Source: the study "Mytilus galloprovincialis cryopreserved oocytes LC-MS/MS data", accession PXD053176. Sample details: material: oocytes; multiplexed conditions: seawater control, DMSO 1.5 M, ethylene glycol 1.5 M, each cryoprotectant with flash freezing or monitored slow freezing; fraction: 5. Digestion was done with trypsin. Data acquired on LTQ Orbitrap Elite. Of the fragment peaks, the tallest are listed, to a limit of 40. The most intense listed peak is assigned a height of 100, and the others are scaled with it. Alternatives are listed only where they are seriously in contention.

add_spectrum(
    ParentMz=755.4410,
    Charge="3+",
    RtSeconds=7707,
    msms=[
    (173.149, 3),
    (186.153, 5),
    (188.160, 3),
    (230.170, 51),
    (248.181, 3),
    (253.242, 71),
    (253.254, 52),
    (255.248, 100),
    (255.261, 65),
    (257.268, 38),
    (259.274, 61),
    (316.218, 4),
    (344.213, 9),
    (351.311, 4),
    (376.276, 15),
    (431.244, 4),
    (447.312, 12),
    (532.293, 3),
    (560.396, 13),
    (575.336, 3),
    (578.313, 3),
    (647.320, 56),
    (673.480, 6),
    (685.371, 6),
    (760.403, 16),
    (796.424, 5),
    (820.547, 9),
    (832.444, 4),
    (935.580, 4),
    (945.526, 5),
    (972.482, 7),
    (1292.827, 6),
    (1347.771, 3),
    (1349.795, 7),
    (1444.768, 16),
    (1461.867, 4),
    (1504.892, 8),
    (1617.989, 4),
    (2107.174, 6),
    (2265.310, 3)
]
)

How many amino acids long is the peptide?
Residues: 14.

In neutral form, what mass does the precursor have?
Result 2263.301 Da; calc: (m/z − 1.00728) × 3.

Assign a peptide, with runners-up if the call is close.
(+229.16)-NSTDIPDK(+229.16)DFILAK(+229.16)
Posterior probability: 99%

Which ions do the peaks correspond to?
230.17 [intact tag] | 316.22 [a1+] | 344.21 [b1+] | 376.28 [y1+] | 431.24 [b2+] | 447.31 [y2+] | 532.29 [b3+] | 560.40 [y3+] | 647.32 [b4+] | 673.48 [y4+] | 685.37 [int. PDK(+229.16)D] | 760.40 [b5+] | 796.42 [b10++] | 820.55 [y5+] | 832.44 [int. PDK(+229.16)DF] | 935.58 [y6+] | 945.53 [int. PDK(+229.16)DFI] | 972.48 [b7+] | 1292.83 [y7+] | 1444.77 [b9+] | 1617.99 [y10+]

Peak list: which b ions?
b1, b2, b3, b4, b5, b7, b9 and b10.

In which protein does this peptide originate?
3-hydroxyisobutyryl-CoA hydrolase, mitochondrial (MGAL_10B003007, A0A8B6DLS0), residues 253 to 266.